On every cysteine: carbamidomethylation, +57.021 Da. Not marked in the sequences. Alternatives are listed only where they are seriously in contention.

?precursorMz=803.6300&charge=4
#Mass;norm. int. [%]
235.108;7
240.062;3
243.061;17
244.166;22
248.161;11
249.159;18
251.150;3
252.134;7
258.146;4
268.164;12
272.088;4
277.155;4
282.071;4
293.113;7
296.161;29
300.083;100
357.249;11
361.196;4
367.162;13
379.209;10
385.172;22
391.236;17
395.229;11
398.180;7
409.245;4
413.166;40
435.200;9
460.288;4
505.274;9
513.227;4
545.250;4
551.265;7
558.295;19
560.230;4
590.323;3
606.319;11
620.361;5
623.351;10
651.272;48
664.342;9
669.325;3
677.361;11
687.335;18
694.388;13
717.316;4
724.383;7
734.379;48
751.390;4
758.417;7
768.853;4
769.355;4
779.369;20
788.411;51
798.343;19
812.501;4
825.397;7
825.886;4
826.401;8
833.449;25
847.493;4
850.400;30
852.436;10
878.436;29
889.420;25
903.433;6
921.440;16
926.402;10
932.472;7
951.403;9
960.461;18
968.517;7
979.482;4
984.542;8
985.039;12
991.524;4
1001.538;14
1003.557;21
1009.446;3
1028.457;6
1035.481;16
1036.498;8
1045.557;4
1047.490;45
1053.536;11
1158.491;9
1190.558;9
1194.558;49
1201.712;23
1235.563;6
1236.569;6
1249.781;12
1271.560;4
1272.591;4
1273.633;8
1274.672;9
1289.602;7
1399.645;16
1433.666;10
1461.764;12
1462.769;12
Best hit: RYDSEFQTMLQHLQPTAENAYEYFTK as its M+1 isotope, probability 90%
Mods: none
Protein match: Bcl-2 homologous antagonist/killer (BAK1, Q16611)
Protein positions: 88-113
Measured neutral mass: 3210.491 Da (M+1 peak)
Order not fixed by the main ion series: R1-D3, S4-E5, T8-M9, P15-T16, A17-E18, T25-K26
Peak annotations:
y2	248.161
int. LQH	379.209
y3	395.229
b3	435.200
y4	558.295
b5	651.272
y5-18	669.325
y5	687.335
b12^2	768.853
b12^2 M+1	769.355
b6	798.343
b13^2	825.397
y6	850.400
b14^2	889.420
y7-18	903.433
y7	921.440
b7	926.402
b8-18	1009.446
y8	1035.481
b9	1158.491
y10	1235.563
y10 M+1	1236.569
b10	1271.560
b11	1399.645
y12	1433.666

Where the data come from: Species sampled: Homo sapiens. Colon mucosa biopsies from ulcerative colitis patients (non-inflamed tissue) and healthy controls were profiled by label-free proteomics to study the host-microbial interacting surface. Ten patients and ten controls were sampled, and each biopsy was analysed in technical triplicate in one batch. The sample: material: colon mucosa biopsy (sigmoid); clinical group: ulcerative colitis (non-inflamed tissue); method: nanoLC C18, Q Exactive Plus, positive DDA, label-free. The enzyme used for digestion was trypsin. Fragmentation by HCD.